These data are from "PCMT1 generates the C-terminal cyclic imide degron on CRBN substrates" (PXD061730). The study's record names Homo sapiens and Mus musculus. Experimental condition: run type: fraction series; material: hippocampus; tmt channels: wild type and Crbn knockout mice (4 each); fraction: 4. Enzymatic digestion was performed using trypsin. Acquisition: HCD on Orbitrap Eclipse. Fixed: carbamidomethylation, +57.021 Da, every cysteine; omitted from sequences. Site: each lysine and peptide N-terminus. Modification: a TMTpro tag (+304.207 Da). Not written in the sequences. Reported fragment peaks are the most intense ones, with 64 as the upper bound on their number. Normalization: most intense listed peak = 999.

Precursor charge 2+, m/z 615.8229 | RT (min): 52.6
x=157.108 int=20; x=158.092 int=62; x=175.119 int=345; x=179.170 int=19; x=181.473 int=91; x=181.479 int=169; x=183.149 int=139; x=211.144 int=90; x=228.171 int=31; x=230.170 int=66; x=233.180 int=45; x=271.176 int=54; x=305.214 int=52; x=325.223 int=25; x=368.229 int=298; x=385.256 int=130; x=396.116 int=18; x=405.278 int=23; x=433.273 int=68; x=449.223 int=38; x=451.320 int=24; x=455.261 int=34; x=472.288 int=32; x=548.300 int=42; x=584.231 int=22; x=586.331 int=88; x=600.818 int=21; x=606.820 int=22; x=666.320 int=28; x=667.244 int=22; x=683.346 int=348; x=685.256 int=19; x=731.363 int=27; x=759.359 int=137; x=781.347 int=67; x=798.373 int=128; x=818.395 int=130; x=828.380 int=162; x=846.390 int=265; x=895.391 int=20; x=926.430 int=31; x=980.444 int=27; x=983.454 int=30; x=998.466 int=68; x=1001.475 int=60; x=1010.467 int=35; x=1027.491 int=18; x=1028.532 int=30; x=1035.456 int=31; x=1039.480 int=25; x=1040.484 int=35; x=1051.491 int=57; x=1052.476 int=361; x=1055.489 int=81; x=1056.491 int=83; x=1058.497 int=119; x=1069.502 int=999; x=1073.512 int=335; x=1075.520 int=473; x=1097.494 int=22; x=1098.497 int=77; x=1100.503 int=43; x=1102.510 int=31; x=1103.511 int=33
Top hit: QDD(-h2o)GGSPIR (fairly confident, 90%)
Formula: C45[13C]7H84N14[15N]2O18
Theoretical neutral mass: 1229.6325 Da
Precursor mass error: -1.0 ppm
Bond coverage: 6 of 8
Neutral mass: 1229.631 Da
Fragment annotation:
x=157.108 int=20 ann=y1-18; x=158.092 int=62 ann=y1-17; x=175.119 int=345 ann=y1; x=179.170 int=19 ann=unassigned; x=181.473 int=91 ann=unassigned; x=181.479 int=169 ann=unassigned; x=183.149 int=139 ann=unassigned; x=211.144 int=90 ann=unassigned; x=228.171 int=31 ann=unassigned; x=230.170 int=66 ann=unassigned; x=233.180 int=45 ann=unassigned; x=271.176 int=54 ann=y2-17; x=305.214 int=52 ann=cleaved tag; x=325.223 int=25 ann=unassigned; x=368.229 int=298 ann=y3-17; x=385.256 int=130 ann=y3; x=396.116 int=18 ann=unassigned; x=405.278 int=23 ann=a1; x=433.273 int=68 ann=b1; x=449.223 int=38 ann=unassigned; x=451.320 int=24 ann=unassigned; x=455.261 int=34 ann=y4-17; x=472.288 int=32 ann=y4; x=548.300 int=42 ann=b2; x=584.231 int=22 ann=unassigned; x=586.331 int=88 ann=y6; x=600.818 int=21 ann=unassigned; x=606.820 int=22 ann=p-18^2; x=666.320 int=28 ann=y7-17; x=667.244 int=22 ann=unassigned; x=683.346 int=348 ann=y7; x=685.256 int=19 ann=unassigned; x=731.363 int=27 ann=a5; x=759.359 int=137 ann=b5; x=781.347 int=67 ann=y8-17; x=798.373 int=128 ann=y8; x=818.395 int=130 ann=a6; x=828.380 int=162 ann=b6-18; x=846.390 int=265 ann=b6; x=895.391 int=20 ann=unassigned; x=926.430 int=31 ann=unassigned; x=980.444 int=27 ann=unassigned; x=983.454 int=30 ann=unassigned; x=998.466 int=68 ann=unassigned; x=1001.475 int=60 ann=unassigned; x=1010.467 int=35 ann=unassigned; x=1027.491 int=18 ann=unassigned; x=1028.532 int=30 ann=unassigned; x=1035.456 int=31 ann=unassigned; x=1039.480 int=25 ann=unassigned; x=1040.484 int=35 ann=unassigned; x=1051.491 int=57 ann=unassigned; x=1052.476 int=361 ann=unassigned; x=1055.489 int=81 ann=unassigned; x=1056.491 int=83 ann=unassigned; x=1058.497 int=119 ann=unassigned; x=1069.502 int=999 ann=unassigned; x=1073.512 int=335 ann=unassigned; x=1075.520 int=473 ann=unassigned; x=1097.494 int=22 ann=unassigned; x=1098.497 int=77 ann=unassigned; x=1100.503 int=43 ann=unassigned; x=1102.510 int=31 ann=unassigned; x=1103.511 int=33 ann=unassigned